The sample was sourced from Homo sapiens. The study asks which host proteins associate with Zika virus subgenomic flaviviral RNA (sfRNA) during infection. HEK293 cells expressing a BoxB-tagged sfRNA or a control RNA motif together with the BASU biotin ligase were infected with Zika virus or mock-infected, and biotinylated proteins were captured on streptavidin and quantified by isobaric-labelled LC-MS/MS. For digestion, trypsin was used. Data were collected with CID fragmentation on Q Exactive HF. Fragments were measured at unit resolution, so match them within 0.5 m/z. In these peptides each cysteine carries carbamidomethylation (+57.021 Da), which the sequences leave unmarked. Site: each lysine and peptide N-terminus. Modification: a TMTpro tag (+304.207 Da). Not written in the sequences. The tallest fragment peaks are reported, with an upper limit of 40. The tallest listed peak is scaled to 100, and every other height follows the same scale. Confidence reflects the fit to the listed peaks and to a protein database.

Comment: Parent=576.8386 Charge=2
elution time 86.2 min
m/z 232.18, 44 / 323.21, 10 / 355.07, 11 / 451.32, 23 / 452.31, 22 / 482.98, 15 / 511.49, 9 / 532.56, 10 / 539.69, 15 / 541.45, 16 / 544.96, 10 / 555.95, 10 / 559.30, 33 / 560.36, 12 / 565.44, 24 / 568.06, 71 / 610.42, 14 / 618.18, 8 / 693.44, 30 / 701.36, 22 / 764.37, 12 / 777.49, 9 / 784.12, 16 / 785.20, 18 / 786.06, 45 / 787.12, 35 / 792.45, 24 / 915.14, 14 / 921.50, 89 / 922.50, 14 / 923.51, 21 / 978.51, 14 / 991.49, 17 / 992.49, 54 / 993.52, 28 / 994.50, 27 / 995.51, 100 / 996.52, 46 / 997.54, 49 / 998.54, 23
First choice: FLQVEGR, probability 98%
Elemental formula: C46[13C]7H86N12[15N]2O14
Theoretical neutral mass: 1151.6623 Da
Explained intensity: 33%
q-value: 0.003
From protein: DNA topoisomerase 3-beta-1 (TOP3B, O95985)
Neutral mass: 1151.663 Da
Residues the ladder does not order: none
Matched peaks: [(232.18, "y2"), (452.31, "b1"), (565.44, "b2"), (568.06, "prec-H2O²⁺"), (693.44, "b3"), (701.36, "y6"), (792.45, "b4"), (921.50, "b5"), (922.50, "b5+i"), (978.51, "b6")]